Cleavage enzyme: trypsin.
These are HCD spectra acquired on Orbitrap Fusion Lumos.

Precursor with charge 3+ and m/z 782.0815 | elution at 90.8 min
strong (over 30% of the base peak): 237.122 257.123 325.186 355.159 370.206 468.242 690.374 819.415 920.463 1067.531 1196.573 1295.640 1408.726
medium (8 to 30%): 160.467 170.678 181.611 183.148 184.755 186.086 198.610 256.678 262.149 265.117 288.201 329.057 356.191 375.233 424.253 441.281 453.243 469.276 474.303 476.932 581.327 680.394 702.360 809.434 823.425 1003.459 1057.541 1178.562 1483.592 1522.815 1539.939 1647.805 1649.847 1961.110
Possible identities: {"ANALVPEQIIVEFTESEVISR": 0.99}
Modifications: none
Chemical formula: C104H170N26O35
Error: -4.1 ppm
Intensity explained: 69%
Labelled peaks: 262.149 -> y2 +SR, 375.233 -> y3 +I, 474.303 -> y4 +V, 690.374 -> y6 +SE, 819.415 -> y7 +E, 920.463 -> y8 +T, 1067.531 -> y9 +F, 1196.573 -> y10 +E, 1295.640 -> y11 +V, 1408.726 -> y12 +I, 186.086 -> b2 +AN, 257.123 -> b3 +A, 370.206 -> b4 +L, 469.276 -> b5 +V, 823.425 -> b8 +PEQ, 1178.562 -> y10-H2O, 441.281 -> a5, 355.159 -> PEQ internal, 468.242 -> PEQI internal, 581.327 -> PEQII internal, 680.394 -> PEQIIV internal